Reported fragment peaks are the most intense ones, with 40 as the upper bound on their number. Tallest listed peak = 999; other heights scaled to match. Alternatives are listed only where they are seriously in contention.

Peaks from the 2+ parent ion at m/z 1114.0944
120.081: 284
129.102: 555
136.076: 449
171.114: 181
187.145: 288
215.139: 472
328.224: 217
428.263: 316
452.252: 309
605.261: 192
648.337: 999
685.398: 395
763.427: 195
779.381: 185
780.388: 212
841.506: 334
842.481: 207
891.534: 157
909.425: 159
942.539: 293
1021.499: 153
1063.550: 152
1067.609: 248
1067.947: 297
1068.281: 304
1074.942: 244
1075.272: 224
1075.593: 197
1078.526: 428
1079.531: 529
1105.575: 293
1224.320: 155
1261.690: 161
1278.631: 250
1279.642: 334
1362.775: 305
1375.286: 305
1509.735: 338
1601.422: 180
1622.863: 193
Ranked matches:
- TPYNEFITEQIKFLENLK	0.90
Modified residues: none
Monoisotopic mass: 2226.1572 Da
Error: +7.6 ppm
Cleavages seen: 6 of 17
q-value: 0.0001
Precursor neutral mass: 2226.174 Da
Stretches of unproven order: P2-E5, F6-I7, E9-I11, F13-K18
Peak labels: y6 (763.427), y7 (891.534), y10 (1261.690), y11 (1362.775), y17²⁺ (1063.550), b5 (605.261), y1-H2O (129.102), a2 (171.114), precursor-NH3²⁺ (1105.575), imm F (120.081), imm Y (136.076)
Likely co-fragmented peptide: TILYNLTESIGLEMPGEFAK, 2+, precursor 1113.58. Ions: b2 (215.139), b3 (328.224), y6 (648.337), y9 (1021.499), y10 (1078.526), y12 (1278.631)

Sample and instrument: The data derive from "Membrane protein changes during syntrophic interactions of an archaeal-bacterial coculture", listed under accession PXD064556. Species in the dataset: Nitratidesulfovibrio vulgaris str. Hildenborough and Methanococcus maripaludis S2. Experimental condition: treatment: monoculture; material: whole cells; medium: CCMA medium, anaerobic, 37 °C; time: stationary phase. Digestion was done with trypsin. Acquisition details: instrument Orbitrap Exploris 480, fragmentation HCD.